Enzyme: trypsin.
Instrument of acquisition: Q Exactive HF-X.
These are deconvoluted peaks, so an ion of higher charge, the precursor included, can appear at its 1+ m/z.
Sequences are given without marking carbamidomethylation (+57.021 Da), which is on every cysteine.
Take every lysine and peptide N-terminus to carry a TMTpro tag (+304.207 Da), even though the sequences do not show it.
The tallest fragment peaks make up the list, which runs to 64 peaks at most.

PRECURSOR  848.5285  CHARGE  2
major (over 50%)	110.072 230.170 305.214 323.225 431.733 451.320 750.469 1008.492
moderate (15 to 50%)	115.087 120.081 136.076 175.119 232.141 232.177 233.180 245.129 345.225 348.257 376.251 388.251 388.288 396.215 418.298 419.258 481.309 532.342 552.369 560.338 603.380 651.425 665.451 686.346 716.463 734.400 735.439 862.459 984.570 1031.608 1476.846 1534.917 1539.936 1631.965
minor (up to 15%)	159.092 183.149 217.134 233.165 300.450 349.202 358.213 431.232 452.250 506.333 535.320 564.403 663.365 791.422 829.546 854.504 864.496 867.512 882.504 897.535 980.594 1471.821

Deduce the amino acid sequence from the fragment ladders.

The uncharged mass of the precursor at m/z 848.5285 (2+) is 1695.042 Da.

We read the y series from the C-terminus, starting from water plus a proton (19.018):
y1 451.320: +432.302 = K(+304.21)
y2 552.369: +101.049 = T
y3 665.451: +113.082 = L/I
y5 867.512: +202.061 = a gap (could be A + M, or D + S, in either order)
y6 980.594: +113.082 = L/I
What is left from the last y ion to MH+: 715.46 = unidentified residues

Start at 1.007 (a proton) and follow the b series from the N-terminus:
b1 419.258: +418.251 = N with the terminal +304.21
b2 532.342: +113.084 = L/I
b3 603.380: +71.038 = A
b4 716.463: +113.083 = L/I
b5 829.546: +113.083 = L/I
b7 1031.608: +202.062 = a gap (could be A + M, or D + S, in either order)
(MH+ - H2O) less the final b ion: 646.43 = unidentified residues

The steps fix NLALL(202.062 Da)LTK, where a mass stands for residues that they leave open. L is written for L/I.

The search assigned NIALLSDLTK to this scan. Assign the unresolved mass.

SD accounts for the 202.062 gap (calc. 202.059).
The whole peptide comes to 1695.043 Da, against 1695.042 measured.

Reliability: almost certain
Explained peaks:
y1: 451.320
y2: 552.369
y3: 665.451
y5: 867.512
y6: 980.594
b1: 419.258
b2: 532.342
b3: 603.380
b4: 716.463
b5: 829.546
b7: 1031.608
cleaved tag: 305.214